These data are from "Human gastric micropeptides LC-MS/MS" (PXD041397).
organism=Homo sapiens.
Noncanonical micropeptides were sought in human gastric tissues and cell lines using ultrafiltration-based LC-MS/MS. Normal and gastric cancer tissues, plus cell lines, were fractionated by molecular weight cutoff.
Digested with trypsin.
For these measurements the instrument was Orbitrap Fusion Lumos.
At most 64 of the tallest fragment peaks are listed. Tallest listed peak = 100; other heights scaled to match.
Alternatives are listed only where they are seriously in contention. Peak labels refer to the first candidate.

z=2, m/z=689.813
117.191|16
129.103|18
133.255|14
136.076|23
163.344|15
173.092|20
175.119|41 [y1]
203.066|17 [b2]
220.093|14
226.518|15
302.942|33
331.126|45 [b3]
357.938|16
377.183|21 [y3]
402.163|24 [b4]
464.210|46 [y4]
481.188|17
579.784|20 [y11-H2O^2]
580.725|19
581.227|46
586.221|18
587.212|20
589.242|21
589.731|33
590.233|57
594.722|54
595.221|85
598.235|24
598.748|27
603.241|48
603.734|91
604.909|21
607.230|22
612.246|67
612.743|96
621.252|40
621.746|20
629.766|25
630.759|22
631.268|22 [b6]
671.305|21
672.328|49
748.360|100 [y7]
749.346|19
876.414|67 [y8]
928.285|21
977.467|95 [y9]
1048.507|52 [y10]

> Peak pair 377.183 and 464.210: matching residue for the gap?
Observed difference: 87.027. Matching residue: serine (S). Residue mass: 87.032.

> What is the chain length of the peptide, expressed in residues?
The peptide has 13 residues.

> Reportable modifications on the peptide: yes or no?
No, none to report.

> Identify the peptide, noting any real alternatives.
#1 SDQATQGNISSDR [99%]